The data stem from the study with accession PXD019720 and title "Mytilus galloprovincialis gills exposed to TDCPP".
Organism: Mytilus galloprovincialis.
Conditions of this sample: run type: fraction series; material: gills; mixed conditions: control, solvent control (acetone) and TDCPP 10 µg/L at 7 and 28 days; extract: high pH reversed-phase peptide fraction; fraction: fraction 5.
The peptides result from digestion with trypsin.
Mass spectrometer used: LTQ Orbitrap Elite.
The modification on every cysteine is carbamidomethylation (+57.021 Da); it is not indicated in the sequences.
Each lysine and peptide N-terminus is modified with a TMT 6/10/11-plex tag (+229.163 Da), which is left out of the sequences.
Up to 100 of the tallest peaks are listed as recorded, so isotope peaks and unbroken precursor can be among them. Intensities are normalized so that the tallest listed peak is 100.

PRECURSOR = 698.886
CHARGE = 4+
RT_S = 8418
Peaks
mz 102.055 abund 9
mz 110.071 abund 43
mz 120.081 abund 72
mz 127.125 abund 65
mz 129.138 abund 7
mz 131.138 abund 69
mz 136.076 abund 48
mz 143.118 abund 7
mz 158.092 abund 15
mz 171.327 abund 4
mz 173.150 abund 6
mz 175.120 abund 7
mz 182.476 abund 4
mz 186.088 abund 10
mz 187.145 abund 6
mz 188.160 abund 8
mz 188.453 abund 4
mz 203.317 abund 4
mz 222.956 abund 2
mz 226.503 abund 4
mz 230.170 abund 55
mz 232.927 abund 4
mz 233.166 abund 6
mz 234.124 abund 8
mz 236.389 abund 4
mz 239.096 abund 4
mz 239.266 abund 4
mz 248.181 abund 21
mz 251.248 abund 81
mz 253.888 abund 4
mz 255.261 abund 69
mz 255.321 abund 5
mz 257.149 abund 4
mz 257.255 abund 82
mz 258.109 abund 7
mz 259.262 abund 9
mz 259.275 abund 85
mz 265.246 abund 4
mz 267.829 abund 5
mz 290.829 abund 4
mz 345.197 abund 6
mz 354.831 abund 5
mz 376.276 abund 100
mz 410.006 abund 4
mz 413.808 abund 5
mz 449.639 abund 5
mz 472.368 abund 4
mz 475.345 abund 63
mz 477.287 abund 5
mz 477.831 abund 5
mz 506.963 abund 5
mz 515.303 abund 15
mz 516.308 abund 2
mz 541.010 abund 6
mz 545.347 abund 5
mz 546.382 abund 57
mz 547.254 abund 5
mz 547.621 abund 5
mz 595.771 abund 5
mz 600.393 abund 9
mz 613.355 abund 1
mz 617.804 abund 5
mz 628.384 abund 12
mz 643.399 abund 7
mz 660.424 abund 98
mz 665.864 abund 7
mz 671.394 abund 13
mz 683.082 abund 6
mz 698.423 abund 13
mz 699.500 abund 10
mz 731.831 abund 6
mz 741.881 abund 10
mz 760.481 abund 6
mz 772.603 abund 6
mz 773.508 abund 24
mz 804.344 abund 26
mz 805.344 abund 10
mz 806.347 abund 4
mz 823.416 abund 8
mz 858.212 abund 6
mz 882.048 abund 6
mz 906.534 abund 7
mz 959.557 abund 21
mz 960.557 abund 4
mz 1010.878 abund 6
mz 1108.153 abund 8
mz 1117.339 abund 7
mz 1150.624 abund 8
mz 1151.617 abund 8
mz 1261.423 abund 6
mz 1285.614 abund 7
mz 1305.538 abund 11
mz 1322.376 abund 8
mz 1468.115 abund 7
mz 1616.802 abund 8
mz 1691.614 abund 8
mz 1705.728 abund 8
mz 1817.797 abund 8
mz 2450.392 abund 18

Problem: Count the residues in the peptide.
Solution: Its length is 18 residues.

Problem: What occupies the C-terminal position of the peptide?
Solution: That is lysine (K).

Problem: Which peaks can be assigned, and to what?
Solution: y1 +K at 376.276, y2 +V at 475.345, y3 +A at 546.382, y4 +N at 660.424, y5 +I at 773.508, b1 +D at 345.197, b5 at 959.557, b9^2+ at 741.881, b10^2+ +Y at 823.416, y4-NH3 at 643.399, int(AGE) at 258.109, E immonium at 102.055, H immonium at 110.071, F immonium at 120.081, Y immonium at 136.076, intact tag at 230.170, reporter ion at 127.125, reporter ion at 129.138, reporter ion at 131.138, b5 isotope at 960.557

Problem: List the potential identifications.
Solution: DKAGEHEQEYLNFINAVK [99%]

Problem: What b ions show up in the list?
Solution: b1, b5, b9 and b10.